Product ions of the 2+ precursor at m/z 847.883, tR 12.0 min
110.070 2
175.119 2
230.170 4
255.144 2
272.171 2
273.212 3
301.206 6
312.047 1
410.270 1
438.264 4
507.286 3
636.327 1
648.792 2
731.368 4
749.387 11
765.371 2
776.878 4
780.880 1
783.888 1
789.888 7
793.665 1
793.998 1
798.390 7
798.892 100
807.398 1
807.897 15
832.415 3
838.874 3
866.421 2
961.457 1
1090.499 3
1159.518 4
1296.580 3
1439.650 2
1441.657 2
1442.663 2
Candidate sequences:
* (+229.16)-AHS(+79.97)EETPSTSSPR	99%
Molecular formula: C63[13C]4H109N19[15N]O29P | Theoretical neutral mass: 1693.7511 Da | Matched intensity: 73% | Bonds covered: 8 of 12 | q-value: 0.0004 | Organism: Danio rerio | Measured neutral mass: 1693.751 Da | Stretches of unproven order: P7-S11
Explained peaks: 175.119 is y1+, 272.171 is y2+, 731.368 is y7+, 832.415 is y8+, 961.457 is y9+, 1090.499 is y10+, 301.206 is b1+, 438.264 is b2+, 255.144 is y2-NH3+, 1159.518 is y11-H3PO4+, 1296.580 is y12-H3PO4+, 648.792 is y12-H3PO4++, 507.286 is b3-H3PO4+, 636.327 is b4-H3PO4+, 765.371 is b5-H3PO4+, 866.421 is b6-H3PO4+, 273.212 is a1+, 410.270 is a2+, 798.892 is p-H3PO4++, 838.874 is p-H2O++, 110.070 is H immonium, 230.170 is cleaved tag

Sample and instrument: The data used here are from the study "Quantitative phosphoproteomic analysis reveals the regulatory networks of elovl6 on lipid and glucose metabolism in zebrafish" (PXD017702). organism=Danio rerio. The sample: material: liver; extract: IMAC phosphopeptide enrichment; tmt mix: wild type and elovl6 knockout livers. The protease here was trypsin. Fragmentation: HCD; instrument: Q Exactive Plus.